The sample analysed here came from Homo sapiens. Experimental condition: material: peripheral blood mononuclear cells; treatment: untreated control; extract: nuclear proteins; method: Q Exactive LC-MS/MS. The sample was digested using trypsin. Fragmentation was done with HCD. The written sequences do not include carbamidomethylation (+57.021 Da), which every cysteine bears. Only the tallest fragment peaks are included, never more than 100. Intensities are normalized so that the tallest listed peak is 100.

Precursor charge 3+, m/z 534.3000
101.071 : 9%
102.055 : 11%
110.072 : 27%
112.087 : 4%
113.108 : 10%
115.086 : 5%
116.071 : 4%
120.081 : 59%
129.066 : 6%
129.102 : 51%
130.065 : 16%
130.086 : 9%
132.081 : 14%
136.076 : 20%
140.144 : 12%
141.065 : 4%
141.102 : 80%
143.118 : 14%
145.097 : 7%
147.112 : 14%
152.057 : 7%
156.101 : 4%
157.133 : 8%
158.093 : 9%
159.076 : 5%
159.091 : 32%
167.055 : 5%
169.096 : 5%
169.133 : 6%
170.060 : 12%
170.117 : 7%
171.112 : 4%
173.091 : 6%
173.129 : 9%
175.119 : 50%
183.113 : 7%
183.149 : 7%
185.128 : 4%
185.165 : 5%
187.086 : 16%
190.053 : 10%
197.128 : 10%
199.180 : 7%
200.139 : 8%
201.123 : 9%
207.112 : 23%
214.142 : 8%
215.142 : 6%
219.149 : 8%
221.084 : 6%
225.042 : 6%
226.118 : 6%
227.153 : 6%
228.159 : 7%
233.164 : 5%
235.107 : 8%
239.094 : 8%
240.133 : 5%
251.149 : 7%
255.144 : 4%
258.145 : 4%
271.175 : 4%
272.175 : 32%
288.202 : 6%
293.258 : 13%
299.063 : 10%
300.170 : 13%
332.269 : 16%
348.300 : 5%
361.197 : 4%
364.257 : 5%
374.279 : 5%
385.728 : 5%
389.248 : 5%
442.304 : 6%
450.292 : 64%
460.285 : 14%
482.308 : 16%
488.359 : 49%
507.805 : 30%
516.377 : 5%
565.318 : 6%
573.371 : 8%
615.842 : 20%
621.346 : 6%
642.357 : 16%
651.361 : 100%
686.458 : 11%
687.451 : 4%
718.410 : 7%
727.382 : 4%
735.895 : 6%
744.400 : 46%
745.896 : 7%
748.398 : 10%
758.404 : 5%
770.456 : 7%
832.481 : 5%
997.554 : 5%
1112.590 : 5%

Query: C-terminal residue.
Arginine, i.e. R.

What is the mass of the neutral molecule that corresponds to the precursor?
1599.878 Da, obtained as 3 × (m/z − 1.00728).

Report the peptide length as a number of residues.
A total of 14 residues.

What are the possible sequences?
IWATDDGRLLATLR
Certainty: very high, 99%

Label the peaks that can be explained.
175.119 is y1, 288.202 is y2, 389.248 is y3, 460.285 is y4, 573.371 is y5, 686.458 is y6, 450.292 is y8++, 507.805 is y9++, 565.318 is y10++, 615.842 is y11++, 651.361 is y12++, 744.400 is y13++, 300.170 is b2, 158.093 is y1-NH3, 271.175 is y2-NH3, 642.357 is y12-H2O++, 272.175 is a2, 112.087 is R-NH3 immonium, 159.091 is W immonium

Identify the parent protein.
Bromodomain and WD repeat-containing protein 3 (BRWD3, Q6RI45), residues 206 to 219 (other genes whose proteins hold it: 1).